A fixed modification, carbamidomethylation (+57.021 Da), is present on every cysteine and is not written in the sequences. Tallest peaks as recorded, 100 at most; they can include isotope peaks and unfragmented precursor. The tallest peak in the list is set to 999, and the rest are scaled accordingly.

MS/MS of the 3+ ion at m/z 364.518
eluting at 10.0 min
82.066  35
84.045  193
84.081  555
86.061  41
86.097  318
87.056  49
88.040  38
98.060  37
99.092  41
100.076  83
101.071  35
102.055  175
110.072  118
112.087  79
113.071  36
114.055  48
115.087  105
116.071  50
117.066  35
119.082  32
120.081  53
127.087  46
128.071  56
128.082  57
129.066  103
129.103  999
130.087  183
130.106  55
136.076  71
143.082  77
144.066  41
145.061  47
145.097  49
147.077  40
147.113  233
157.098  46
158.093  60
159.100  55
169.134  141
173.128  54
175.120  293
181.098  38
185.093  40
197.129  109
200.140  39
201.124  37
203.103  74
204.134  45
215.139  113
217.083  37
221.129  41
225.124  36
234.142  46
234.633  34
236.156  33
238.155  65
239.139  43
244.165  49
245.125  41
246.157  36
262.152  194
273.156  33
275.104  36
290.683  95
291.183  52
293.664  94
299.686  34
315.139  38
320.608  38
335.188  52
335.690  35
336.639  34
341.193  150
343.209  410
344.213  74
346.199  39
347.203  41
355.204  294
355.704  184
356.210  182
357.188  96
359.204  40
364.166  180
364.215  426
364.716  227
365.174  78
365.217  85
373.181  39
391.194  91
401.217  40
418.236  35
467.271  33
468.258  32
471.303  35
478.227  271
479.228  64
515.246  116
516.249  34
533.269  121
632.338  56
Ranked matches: {"AAKDEVSESR": "99%"}
Modified residues: none
Chemical formula: C43H74N14O19
Share of listed intensity explained: 25%
Backbone bonds with an ion: 6 of 9
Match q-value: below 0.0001
Protein match: Neurofilament light polypeptide (Nefl, P08551)
Residues: 301-310
Species: Mus musculus
Observed mass: 1090.532 Da
Order not shown by the fragments: K3-E5
Annotation:
84.045: immonium E-H2O
84.081: immonium K-NH3
88.040: immonium D
102.055: immonium E
112.087: immonium R-NH3
115.087: a2
127.087: b3-H2O^2
143.082: b2
158.093: y1-NH3
175.120: y1
185.093: b4-NH3^2
245.125: y2-NH3
262.152: y2
373.181: y3-H2O
391.194: y3
478.227: y4
479.228: y4 iso1
515.246: b5
516.249: b5 iso1

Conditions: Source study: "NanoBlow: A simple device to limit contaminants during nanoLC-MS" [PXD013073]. The sample under study is from Mus musculus. Recorded for this sample: material: brain tryptic digest; dose: 100 ng peptide injected. Proteins were proteolysed with trypsin. Which instrument and fragmentation? Q Exactive and HCD.